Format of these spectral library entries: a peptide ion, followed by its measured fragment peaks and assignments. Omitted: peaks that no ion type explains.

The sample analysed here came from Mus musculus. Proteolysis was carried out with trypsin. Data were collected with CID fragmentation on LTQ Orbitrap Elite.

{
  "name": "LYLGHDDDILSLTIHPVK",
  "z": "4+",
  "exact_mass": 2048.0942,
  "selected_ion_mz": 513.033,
  "mz": [249.160,277.155,347.716,390.237,447.773,465.205,480.294,495.308,504.316,521.747,534.953,553.964,560.858,578.290,591.657,593.376,618.369,646.013,694.427,929.403,1042.481],
  "intensity": [256,169,21,16,127,29,24,20,170,40,17,103,21,27,1000,28,15,211,40,33,38],
  "ann": ["a2","b2","y6^2+","b3","y8^2+","b8^2+","y4","y9-H2O^2+","y9^2+","b9^2+","y14^3+","y15^3+","y10^2+","b10^2+","y16^3+","y5","y11^2+","y17^3+","y6","b8","b9"]
}
Estimated confidence: very high, 99%